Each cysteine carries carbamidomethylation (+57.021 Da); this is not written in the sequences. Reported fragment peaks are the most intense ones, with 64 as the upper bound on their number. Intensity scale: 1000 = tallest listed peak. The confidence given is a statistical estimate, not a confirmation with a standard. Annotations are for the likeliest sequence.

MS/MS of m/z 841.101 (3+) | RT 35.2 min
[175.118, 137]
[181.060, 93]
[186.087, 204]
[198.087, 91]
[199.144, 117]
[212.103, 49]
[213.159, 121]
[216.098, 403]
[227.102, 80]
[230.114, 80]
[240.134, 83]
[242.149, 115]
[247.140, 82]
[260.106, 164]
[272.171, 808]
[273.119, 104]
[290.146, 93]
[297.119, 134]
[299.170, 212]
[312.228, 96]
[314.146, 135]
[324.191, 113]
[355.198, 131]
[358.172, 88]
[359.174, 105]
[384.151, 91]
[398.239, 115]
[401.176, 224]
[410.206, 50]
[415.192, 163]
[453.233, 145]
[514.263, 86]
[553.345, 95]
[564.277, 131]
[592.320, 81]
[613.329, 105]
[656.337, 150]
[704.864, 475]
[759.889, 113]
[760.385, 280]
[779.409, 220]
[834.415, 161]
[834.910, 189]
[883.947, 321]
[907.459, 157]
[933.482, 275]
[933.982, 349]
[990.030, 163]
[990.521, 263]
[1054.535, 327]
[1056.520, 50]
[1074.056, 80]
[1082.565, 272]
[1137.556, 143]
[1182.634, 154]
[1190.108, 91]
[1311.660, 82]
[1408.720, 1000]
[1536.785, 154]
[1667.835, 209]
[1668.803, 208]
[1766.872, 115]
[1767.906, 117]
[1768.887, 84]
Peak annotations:
175.118	y(1)
272.171	y(2)
564.277	y(4)
779.409	y(6)
907.459	y(7)
1054.535	y(8)
1182.634	y(9)
1311.660	y(10)
1408.720	y(11)
704.864	y(11)²⁺
1536.785	y(12)
1667.835	y(13)
834.415	y(13)²⁺
1766.872	y(14)
883.947	y(14)²⁺
933.482	y(15)²⁺
990.030	y(16)²⁺
1082.565	y(18)²⁺
1190.108	y(20)²⁺
230.114	b(2)
358.172	b(3)
415.192	b(4)
656.337	b(6)
759.889	y(12)-H2O²⁺
760.385	y(12)-NH3²⁺
1074.056	y(18)-NH3²⁺
212.103	b(2)-H2O
186.087	int QG
198.087	int SQ-H2O
199.144	int VV
213.159	int LV
216.098	int SQ
227.102	int PE
242.149	int QL
260.106	int MQ
273.119	int SQG
299.170	int GQL
312.228	int LVV
314.146	int QGQ
355.198	int PEK
359.174	int VMQ
398.239	int GQLV
401.176	int SQGQ
834.910	y(13)²⁺ 13C
933.982	y(15)²⁺ 13C
Proposed peptide: (+43.01)-VSQGQLVVMQPEKFQSKYEPR (prob. 0.99)
Modified residues: carbamylation on the N-terminus
Theoretical neutral mass: 2520.2795 Da
Share of listed intensity explained: 81%
From protein: Protein disulfide-isomerase A4 (PDIA4, P13667)
Precursor neutral mass: 2520.281 Da

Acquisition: Organism(s): Homo sapiens. The sample: material: lung tissue; clinical group: lung squamous cell carcinoma tumor; method: label-free LC-MS/MS, Q Exactive, basic reversed-phase fractionation; fraction: bRPLC fraction 01. Proteins were proteolysed with trypsin. Ions fragmented via HCD.